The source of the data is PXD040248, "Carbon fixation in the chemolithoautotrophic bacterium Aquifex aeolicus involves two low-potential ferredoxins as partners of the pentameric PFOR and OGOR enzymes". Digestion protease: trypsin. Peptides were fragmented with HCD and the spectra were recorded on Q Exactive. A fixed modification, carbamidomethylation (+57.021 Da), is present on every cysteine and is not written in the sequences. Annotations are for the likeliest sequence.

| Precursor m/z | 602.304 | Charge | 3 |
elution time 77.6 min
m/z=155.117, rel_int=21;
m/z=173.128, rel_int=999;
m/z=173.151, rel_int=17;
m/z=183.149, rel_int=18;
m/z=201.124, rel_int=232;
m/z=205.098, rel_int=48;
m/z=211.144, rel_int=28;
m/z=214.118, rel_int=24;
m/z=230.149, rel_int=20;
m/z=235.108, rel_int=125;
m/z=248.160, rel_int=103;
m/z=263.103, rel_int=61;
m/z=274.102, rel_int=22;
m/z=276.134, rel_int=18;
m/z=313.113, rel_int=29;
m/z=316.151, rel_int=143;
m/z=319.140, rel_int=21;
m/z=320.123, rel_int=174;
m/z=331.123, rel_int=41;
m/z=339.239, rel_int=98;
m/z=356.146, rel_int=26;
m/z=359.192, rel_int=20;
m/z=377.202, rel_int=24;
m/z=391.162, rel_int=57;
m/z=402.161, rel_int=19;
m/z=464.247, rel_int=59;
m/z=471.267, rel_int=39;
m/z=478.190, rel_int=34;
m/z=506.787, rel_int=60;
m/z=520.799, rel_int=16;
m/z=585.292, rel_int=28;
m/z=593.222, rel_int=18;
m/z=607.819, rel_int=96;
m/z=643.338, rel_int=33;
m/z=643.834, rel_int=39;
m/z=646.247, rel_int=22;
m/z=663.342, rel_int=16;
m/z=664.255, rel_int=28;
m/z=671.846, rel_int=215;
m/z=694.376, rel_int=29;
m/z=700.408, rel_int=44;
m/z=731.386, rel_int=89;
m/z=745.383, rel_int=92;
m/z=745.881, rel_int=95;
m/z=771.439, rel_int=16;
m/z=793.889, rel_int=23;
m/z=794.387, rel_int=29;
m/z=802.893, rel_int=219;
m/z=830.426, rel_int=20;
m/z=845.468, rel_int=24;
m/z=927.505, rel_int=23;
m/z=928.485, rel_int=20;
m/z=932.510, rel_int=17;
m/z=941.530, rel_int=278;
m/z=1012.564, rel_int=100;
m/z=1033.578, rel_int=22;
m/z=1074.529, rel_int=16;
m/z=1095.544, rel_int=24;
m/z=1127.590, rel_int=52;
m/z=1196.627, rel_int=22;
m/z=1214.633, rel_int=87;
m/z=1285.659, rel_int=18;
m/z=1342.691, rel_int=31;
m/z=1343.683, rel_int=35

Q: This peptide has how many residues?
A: Residue count: 17.

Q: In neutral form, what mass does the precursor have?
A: That works out to 1803.890 Da: (m/z − 1.00728) × 3.

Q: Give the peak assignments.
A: 173.128 -> a2; 941.530 -> y8; 201.124 -> b2; 802.893 -> y15++; 671.846 -> y13++; 320.123 -> internal DFG; 316.151 -> b3; 235.108 -> internal DF-CO; 248.160 -> y2; 1012.564 -> y9; 339.239 -> internal PLK; 607.819 -> y11++; 745.881 -> y14++ M+1; 745.383 -> y14++; 731.386 -> y6; 1214.633 -> y11; 263.103 -> internal DF; 506.787 -> y9++; 391.162 -> internal DFGA; 1127.590 -> y10; 205.098 -> internal FG; 331.123 -> internal GASD; 471.267 -> y8++; 643.834 -> y12++ M+1; 1343.683 -> y13 M+1; 643.338 -> y12++; 1342.691 -> y13; 794.387 -> y15-NH3++; 694.376 -> internal PLKPEE; 211.144 -> internal PL; 585.292 -> y5-H2O; 356.146 -> internal PEE; 377.202 -> y3; 793.889 -> y15-H2O++; 1196.627 -> y11-H2O; 274.102 -> internal ASD; 359.192 -> y3-H2O; 230.149 -> y2-H2O; 276.134 -> internal FGA; 183.149 -> internal PL-CO; 1285.659 -> y12; 663.342 -> y13-NH3++; 1074.529 -> b11

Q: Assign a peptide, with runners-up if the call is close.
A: TVDFGASDAPLKPEETK
Chance of being right: 99%

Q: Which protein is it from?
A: Phosphate-binding protein (pstS, O67815), residues 72 to 88.

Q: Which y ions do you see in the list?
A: y2, y3, y6, y8, y9, y10, y11, y12, y13, y14 and y15.

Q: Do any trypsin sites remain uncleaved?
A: The peptide contains none.